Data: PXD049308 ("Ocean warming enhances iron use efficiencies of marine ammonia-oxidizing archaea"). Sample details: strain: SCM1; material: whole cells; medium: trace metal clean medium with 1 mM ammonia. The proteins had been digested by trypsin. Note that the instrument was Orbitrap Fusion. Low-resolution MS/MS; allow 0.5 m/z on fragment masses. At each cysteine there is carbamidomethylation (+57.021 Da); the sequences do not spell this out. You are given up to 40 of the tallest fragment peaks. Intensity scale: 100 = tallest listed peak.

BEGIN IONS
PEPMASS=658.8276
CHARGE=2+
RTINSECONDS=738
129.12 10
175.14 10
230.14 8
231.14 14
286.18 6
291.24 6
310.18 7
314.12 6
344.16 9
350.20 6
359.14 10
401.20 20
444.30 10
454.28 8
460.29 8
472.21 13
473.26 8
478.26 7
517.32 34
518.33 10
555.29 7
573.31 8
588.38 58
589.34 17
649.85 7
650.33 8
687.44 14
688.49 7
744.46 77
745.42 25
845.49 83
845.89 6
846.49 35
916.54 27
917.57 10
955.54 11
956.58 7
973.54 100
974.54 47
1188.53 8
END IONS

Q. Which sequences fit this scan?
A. DDIGATGVAGGVER (confidence 99%)

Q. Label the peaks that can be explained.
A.
m/z 175.14: y1
m/z 231.14: b2
m/z 286.18: y2-H2O
m/z 344.16: b3
m/z 401.20: b4
m/z 444.30: a5
m/z 454.28: b5-H2O
m/z 460.29: y4
m/z 472.21: b5
m/z 478.26: y11-H2O^2
m/z 517.32: y5
m/z 518.33: y5 isotope
m/z 555.29: b6-H2O
m/z 573.31: b6
m/z 588.38: y6
m/z 589.34: y6 isotope
m/z 649.85: prec-H2O^2
m/z 687.44: y7
m/z 688.49: y7 isotope
m/z 744.46: y8
m/z 745.42: y8 isotope
m/z 845.49: y9
m/z 916.54: y10
m/z 917.57: y10 isotope
m/z 955.54: y11-H2O
m/z 973.54: y11
m/z 974.54: y11 isotope

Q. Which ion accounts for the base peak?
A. Ion y11 is the peak at m/z 973.54: the last 11 residues (GATGVAGGVER), charge 1+.

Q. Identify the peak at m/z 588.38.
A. The peak at m/z 588.38 is y6: the last 6 residues (AGGVER), charge 1+.